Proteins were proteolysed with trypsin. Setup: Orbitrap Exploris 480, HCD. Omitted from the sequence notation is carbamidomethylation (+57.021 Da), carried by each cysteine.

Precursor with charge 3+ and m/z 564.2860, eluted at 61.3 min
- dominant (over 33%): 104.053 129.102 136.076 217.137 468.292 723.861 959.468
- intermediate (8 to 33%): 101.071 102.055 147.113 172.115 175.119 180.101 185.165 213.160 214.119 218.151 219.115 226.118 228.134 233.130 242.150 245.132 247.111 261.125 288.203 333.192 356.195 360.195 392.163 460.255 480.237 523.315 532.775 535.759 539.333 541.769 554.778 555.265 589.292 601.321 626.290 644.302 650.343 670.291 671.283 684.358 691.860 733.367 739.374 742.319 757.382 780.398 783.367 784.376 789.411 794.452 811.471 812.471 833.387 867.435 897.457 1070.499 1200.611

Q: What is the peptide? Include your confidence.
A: MLM(ox)VLQPEKEEEAK
Reliability: very high

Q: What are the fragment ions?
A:
imm(Q) 101.071
imm(E) 102.055
imm(M) 104.053
y1-H2O+ 129.102
y1+ 147.113
a2+ 217.137
y2+ 218.151
b2+ 245.132
LM(ox)V internal 360.195
b3+ 392.163
y8++ 480.237
y9-NH3++ 535.759
y11++ 650.343
y12-CH4SO++ 691.860
y12++ 723.861
y6+ 733.367
y13++ 780.398
y8+ 959.468
y9-NH3+ 1070.499
y10+ 1200.611

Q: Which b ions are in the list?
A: b2 and b3.

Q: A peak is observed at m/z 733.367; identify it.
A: Identity of m/z 733.367: y6+ - the last 6 residues (KEEEAK), charge 1+.